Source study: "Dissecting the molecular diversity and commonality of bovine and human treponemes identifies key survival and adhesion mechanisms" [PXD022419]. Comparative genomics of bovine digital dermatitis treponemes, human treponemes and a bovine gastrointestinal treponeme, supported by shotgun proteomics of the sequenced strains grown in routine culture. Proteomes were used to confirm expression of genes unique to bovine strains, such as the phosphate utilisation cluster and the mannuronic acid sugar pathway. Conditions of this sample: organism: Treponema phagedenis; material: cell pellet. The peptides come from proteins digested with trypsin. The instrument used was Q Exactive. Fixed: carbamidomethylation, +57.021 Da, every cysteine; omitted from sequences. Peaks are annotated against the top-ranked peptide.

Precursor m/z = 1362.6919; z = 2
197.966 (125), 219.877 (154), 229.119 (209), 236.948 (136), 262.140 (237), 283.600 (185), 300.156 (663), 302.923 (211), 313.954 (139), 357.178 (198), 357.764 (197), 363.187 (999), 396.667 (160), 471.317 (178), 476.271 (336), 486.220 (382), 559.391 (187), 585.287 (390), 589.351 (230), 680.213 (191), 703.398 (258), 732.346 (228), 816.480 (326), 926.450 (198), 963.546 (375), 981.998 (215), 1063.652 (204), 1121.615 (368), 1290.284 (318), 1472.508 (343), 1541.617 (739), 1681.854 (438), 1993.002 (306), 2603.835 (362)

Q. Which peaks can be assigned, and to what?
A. 229.119 = b2, 262.140 = y2, 300.156 = b3, 357.178 = internal-AADV, 363.187 = y3, 476.271 = y4, 486.220 = b5, 585.287 = b6, 589.351 = y5, 703.398 = y6, 732.346 = b7, 816.480 = y7, 963.546 = y8, 1121.615 = y10, 1993.002 = y18

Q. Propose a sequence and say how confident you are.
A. DLAADVFAQLSSEQQSAFLNLITDK (99%)